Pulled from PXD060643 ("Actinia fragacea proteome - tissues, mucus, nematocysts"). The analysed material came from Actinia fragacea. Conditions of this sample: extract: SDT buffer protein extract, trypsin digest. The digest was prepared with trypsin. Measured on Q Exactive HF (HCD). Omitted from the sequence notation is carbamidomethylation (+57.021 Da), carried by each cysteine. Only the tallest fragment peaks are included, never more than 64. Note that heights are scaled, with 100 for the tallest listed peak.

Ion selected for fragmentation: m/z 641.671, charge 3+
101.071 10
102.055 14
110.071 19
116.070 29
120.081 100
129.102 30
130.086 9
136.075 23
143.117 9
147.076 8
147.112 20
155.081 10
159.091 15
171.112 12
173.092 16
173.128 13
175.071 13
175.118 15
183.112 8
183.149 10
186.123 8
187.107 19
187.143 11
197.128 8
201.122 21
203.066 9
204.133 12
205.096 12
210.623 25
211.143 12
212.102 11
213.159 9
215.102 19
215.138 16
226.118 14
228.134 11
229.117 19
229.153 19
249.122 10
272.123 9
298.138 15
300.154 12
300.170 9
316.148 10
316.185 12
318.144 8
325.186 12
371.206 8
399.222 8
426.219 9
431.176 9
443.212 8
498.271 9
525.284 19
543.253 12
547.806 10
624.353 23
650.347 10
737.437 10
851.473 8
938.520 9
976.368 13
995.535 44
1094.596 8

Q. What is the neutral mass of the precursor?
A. Take the m/z, subtract 1.00728, multiply what remains by 3, and you get 1921.991 Da.

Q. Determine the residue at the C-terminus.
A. It is arginine (R).

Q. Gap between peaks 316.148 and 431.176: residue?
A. Gap: 115.028 | Match: aspartate (D) | Residue mass: 115.027

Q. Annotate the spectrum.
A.
- Imm-H, 110.071
- a2, 175.071
- y1, 175.118
- b2, 203.066
- internal AVG, 228.134
- b3-H2O, 298.138
- internal LDA, 300.154
- b3, 316.148
- internal VLDA, 399.222
- y3, 426.219
- b4, 431.176
- internal DVLD, 443.212
- y9++, 498.271
- y4, 525.284
- y10++, 547.806
- y5, 624.353
- y6, 737.437
- y7, 851.473
- y8, 938.520
- y9, 995.535
- y10, 1094.596

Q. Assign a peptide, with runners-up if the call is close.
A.
#1 DSIDVLDAVGSNIVVNHR	0.99

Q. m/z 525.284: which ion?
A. m/z 525.284 corresponds to y4, i.e. the last 4 residues (VNHR), charge 1+.